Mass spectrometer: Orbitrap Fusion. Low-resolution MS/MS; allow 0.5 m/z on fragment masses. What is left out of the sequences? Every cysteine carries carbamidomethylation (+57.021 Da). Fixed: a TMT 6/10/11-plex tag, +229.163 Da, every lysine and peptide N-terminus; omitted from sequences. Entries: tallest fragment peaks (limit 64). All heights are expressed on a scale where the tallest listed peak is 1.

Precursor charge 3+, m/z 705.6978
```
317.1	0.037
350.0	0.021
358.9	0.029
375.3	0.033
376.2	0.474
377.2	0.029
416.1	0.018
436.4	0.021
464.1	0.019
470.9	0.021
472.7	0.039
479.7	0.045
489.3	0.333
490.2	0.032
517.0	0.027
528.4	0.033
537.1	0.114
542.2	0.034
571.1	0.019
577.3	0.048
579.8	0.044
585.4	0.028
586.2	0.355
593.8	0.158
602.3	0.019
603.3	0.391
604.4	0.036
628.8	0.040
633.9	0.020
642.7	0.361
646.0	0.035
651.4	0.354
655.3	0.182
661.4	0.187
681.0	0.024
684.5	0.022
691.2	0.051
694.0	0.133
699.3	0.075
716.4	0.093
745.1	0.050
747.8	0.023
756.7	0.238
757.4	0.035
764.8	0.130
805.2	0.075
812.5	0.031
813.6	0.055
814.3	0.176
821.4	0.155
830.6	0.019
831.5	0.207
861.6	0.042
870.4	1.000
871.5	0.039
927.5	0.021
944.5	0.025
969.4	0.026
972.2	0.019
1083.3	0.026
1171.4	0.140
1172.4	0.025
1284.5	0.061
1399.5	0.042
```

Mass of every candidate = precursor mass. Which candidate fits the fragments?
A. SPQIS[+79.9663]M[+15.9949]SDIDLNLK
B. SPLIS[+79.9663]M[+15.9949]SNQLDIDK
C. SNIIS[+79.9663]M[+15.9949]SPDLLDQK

It is A, SPQIS[+79.9663]M[+15.9949]SDIDLNLK. Per candidate, the matched b and y ions number 16 for A, 4 for B and 3 for C.

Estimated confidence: 85%
Next best: S[+79.9663]PQISM[+15.9949]SDIDLNLK | 10%
Matched peaks for the leading candidate: {"317.1": "b1", "376.2": "y1", "377.2": "y1 isotope", "472.7": "y6++", "479.7": "b7-H3PO4++", "489.3": "y2", "490.2": "y2 isotope", "537.1": "b8-H3PO4++", "542.2": "b3", "577.3": "b8-H2O++", "585.4": "y3-H2O", "586.2": "b8++", "593.8": "b9-H3PO4++", "603.3": "y3", "604.4": "y3 isotope", "642.7": "b9++", "651.4": "b10-H3PO4++", "655.3": "b4", "691.2": "b10-H2O++", "716.4": "y4", "747.8": "b11-H2O++", "756.7": "b11++", "764.8": "b12-H3PO4++", "814.3": "b12++", "821.4": "b13-H3PO4++", "831.5": "y5", "870.4": "b13++", "927.5": "y6-NH3", "944.5": "y6", "969.4": "b6", "1171.4": "b8", "1172.4": "b8 isotope", "1284.5": "b9", "1399.5": "b10"}